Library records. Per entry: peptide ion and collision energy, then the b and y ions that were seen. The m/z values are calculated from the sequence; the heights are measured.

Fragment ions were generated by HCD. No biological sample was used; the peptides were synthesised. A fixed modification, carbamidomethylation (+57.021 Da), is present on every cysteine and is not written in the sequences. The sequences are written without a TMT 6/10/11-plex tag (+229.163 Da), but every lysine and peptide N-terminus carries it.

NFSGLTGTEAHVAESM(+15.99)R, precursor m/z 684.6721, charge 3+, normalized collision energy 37
<pre>
175.119, 67 <y1>
344.213, 22 <b1>
409.186, 10 <y3>
423.200, 13 <y7++>
458.719, 4 <y8++>
491.282, 18 <b2>
538.229, 8 <y4>
578.314, 27 <b3>
609.266, 42 <y5>
635.335, 100 <b4>
672.841, 24 <b11++>
708.334, 31 <y6>
709.341, 12 <y13++>
722.375, 18 <b12++>
748.419, 90 <b5>
757.894, 8 <b13++>
822.415, 8 <b14++>
845.393, 12 <y7>
849.467, 47 <b6>
906.488, 27 <b7>
1007.536, 22 <b8>
1136.578, 45 <b9>
1207.616, 51 <b10>
</pre>

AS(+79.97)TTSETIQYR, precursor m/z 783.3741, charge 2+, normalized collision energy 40
<pre>
175.119, 100 <y1>
301.207, 66 <b1>
338.182, 28 <y2>
405.211, 2 <y6++>
466.241, 17 <y3>
468.206, 7 <b2>
579.325, 16 <y4>
670.301, 3 <b4>
680.373, 39 <y5>
809.415, 9 <y6>
886.376, 5 <b6>
896.447, 14 <y7>
997.495, 13 <y8>
1098.543, 14 <y9>
</pre>

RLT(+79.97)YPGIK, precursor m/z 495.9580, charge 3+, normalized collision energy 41
<pre>
193.639, 76 <b1++>
245.184, 1 <y2++>
250.181, 12 <b2++>
322.221, 21 <y4++>
340.688, 5 <b3++>
376.276, 100 <y1>
386.271, 18 <b1>
403.752, 2 <y5++>
489.360, 27 <y2>
499.355, 9 <b2>
546.381, 71 <y3>
643.434, 78 <y4>
806.497, 5 <y5>
</pre>

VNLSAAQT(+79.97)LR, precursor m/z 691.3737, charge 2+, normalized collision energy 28
<pre>
175.119, 46 <y1>
288.203, 100 <y2>
329.239, 27 <b1>
443.282, 9 <b2>
469.217, 2 <y3>
556.366, 9 <b3>
643.398, 22 <b4>
668.313, 2 <y5>
714.435, 12 <b5>
785.472, 12 <b6>
826.382, 2 <y7>
913.530, 9 <b7>
1053.509, 4 <y9>
1207.629, 2 <b9>
</pre>

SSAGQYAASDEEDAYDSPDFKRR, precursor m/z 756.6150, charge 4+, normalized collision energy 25
<pre>
175.119, 5 <y1>
378.891, 26 <y7+++>
418.277, 15 <y4++>
475.271, 10 <b3>
495.267, 22 <y10+++>
532.293, 10 <b4>
533.609, 3 <y11+++>
567.833, 28 <y7++>
619.637, 7 <y13+++>
625.346, 5 <y8++>
657.980, 5 <y14+++>
660.351, 100 <b5>
686.990, 16 <y15+++>
706.878, 7 <y9++>
710.669, 23 <y16+++>
734.348, 21 <y17+++>
742.396, 24 <y10++>
788.703, 12 <y18+++>
799.910, 14 <y11++>
823.415, 28 <b6>
864.431, 18 <y12++>
894.452, 20 <b7>
928.952, 17 <y13++>
965.489, 14 <b8>
986.466, 33 <y14++>
1029.982, 74 <y15++>
1065.500, 73 <y16++>
1101.019, 31 <y17++>
1134.658, 4 <y7>
1182.551, 10 <y18++>
</pre>

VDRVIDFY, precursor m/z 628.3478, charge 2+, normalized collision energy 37
<pre>
182.081, 9 <y1>
329.150, 5 <y2>
329.239, 4 <b1>
350.221, 4 <b4++>
406.763, 5 <b5++>
444.266, 12 <b2>
464.277, 100 <b6++>
537.811, 3 <b7++>
600.367, 3 <b3>
699.435, 3 <b4>
812.430, 7 <y6>
927.546, 6 <b6>
</pre>

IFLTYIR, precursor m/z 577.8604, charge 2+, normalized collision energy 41
<pre>
175.119, 100 <y1>
288.203, 9 <y2>
333.203, 3 <y5++>
343.254, 54 <b1>
451.266, 8 <y3>
490.323, 48 <b2>
552.314, 9 <y4>
603.407, 43 <b3>
665.398, 10 <y5>
704.454, 56 <b4>
812.466, 29 <y6>
867.518, 15 <b5>
980.602, 8 <b6>
</pre>